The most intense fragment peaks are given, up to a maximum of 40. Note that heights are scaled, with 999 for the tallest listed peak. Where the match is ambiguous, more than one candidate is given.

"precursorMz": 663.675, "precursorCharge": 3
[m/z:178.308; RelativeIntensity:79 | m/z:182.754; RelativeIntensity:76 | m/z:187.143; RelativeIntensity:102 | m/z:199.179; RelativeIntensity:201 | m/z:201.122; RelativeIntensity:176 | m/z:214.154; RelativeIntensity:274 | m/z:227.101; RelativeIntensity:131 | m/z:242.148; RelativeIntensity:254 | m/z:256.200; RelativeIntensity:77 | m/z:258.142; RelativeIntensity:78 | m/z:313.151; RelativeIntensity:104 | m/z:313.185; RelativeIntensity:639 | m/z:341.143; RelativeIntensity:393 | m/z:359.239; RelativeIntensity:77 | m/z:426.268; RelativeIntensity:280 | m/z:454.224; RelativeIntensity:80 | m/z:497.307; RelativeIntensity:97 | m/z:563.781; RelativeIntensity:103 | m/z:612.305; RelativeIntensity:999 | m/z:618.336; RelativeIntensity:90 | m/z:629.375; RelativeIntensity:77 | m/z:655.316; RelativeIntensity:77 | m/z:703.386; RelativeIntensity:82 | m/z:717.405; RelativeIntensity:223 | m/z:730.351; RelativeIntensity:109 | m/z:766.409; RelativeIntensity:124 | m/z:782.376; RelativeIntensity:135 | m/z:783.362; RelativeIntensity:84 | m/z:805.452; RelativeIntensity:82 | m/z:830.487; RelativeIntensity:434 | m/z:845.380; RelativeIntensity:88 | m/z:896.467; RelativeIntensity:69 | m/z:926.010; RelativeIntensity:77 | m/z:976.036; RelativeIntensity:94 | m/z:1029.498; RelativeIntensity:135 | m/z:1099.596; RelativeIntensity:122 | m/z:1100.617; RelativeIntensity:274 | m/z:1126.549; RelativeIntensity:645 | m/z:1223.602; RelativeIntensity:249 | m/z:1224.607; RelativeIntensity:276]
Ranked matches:
- [+57.0215]-LAALPENPPAIDWAYYK, probability 70%
- another sequence or form, probability 30%
Peaks accounted for: y5 730.35 | y6 845.38 | y8 1029.50 | y9 1126.55 | y9++ 563.78 | y10 1223.60 | y10++ 612.31 | y13++ 782.38 | b2 242.15 | b3 313.19 | b4 426.27 | b7 766.41 | a2 214.15 | int. PE 227.10 | int. PEN 341.14 | int. LPEN 454.22 | y10 13C 1224.61

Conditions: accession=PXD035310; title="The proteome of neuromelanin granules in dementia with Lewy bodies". Origin (species): Homo sapiens. Digested with trypsin. The spectra come from Orbitrap Fusion Lumos, and fragmentation was by HCD.